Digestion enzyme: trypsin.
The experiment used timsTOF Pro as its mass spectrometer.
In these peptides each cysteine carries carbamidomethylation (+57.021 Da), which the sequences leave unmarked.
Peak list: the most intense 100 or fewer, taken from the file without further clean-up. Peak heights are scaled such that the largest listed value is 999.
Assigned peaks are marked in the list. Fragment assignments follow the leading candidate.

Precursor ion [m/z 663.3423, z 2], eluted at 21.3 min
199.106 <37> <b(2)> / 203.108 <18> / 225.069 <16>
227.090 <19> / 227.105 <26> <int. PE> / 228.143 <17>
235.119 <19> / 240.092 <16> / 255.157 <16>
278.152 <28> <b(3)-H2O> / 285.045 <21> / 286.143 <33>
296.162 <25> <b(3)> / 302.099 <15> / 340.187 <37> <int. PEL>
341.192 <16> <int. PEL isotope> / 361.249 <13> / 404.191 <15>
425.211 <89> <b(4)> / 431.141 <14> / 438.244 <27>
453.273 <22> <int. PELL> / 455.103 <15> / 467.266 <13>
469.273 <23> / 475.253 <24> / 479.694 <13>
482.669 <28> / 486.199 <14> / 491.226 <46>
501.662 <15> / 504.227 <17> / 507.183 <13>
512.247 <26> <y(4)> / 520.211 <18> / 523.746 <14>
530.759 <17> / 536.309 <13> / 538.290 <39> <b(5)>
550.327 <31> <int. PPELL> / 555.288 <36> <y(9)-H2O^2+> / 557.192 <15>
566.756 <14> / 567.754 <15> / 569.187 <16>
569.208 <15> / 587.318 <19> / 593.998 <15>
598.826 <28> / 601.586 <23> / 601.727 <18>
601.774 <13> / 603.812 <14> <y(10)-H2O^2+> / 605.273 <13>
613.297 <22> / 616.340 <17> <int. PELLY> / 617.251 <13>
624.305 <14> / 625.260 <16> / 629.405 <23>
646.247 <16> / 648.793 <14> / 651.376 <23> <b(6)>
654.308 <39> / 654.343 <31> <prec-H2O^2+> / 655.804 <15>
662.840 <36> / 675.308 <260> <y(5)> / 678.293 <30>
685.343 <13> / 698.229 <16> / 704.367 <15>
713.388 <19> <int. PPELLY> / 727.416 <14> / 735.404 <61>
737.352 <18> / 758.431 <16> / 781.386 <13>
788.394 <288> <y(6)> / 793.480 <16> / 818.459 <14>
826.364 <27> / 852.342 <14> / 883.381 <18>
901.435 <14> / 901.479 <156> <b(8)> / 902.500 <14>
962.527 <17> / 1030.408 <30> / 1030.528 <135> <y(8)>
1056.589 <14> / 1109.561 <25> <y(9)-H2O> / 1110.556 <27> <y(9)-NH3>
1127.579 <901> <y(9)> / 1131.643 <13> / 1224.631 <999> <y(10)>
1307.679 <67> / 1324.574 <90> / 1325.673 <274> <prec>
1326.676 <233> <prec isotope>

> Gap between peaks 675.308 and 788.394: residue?
Peak-to-peak difference 113.086; matches leucine or isoleucine (L/I), residue mass 113.084.

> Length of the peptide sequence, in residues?
11 residues long.

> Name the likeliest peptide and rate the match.
TPPELLYSSYR (very strong)